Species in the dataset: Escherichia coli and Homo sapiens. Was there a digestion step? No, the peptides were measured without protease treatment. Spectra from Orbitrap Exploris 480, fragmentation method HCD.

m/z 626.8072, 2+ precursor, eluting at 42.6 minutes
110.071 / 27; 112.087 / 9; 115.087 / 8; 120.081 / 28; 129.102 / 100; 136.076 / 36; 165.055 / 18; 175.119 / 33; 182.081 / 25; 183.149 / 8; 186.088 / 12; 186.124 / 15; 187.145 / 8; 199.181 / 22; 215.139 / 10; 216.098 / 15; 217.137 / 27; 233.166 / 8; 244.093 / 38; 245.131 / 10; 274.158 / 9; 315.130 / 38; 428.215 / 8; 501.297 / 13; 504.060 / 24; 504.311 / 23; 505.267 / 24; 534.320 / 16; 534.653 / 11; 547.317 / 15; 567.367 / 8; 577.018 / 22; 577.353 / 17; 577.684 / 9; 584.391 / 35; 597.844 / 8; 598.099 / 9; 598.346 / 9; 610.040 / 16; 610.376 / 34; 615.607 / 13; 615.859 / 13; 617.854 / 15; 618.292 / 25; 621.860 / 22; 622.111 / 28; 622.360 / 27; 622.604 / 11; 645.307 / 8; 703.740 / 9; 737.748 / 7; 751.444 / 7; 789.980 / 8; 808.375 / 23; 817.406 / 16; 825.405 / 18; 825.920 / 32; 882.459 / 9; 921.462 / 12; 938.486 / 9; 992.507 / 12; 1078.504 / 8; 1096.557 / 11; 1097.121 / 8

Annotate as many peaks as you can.
112.087 (R-17 immonium); 136.076 (Y immonium); 175.119 (y1); 216.098 (a2); 244.093 (b2); 315.130 (b3); 428.215 (b4); 505.267 (y8^2); 547.317 (y4); 618.292 (precursor-17^2); 808.375 (y6-17); 825.405 (y6); 921.462 (y7-17); 938.486 (y7); 992.507 (y8-17); 1078.504 (b9)

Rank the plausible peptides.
{"NEAIYDICRR": 0.99}

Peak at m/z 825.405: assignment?
Assignment for m/z 825.405: y6, i.e. the last 6 residues (YDICRR), charge 1+.